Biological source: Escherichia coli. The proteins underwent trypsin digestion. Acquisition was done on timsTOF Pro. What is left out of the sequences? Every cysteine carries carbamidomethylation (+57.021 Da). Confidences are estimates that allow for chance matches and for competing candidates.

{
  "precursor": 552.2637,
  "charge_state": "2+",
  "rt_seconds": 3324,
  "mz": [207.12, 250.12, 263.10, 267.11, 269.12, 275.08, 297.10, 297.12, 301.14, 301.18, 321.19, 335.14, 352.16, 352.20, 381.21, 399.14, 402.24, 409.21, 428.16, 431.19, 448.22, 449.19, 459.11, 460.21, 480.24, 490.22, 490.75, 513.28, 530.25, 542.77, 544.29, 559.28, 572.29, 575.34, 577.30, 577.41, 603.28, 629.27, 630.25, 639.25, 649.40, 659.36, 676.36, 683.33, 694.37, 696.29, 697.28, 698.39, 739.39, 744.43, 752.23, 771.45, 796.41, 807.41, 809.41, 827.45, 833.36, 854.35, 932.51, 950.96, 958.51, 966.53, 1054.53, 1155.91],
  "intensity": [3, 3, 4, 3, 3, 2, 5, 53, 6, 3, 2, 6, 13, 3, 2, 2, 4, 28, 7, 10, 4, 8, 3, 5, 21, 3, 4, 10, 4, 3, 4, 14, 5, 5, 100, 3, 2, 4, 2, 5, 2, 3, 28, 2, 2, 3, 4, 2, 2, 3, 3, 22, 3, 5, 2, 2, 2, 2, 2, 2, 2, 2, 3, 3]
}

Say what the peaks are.
263.10 (int(FD)), 269.12 (a3), 297.12 (b3), 409.21 (y3), 428.16 (b4), 431.19 (int(PAFD)), 480.24 (y4), 559.28 (y5-H2O), 577.30 (y5), 676.36 (y6), 807.41 (y7)

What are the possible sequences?
#1 [-17.0265]-QGQMVPAFDK	near certain, 99%

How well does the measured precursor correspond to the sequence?
Compared with the calculated m/z (552.2631), the error amounts to +1.0 ppm.

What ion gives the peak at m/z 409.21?
m/z 409.21 = y3; the last 3 residues (FDK), charge 1+.

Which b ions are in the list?
b3 and b4.

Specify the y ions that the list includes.
y3, y4, y5, y6 and y7.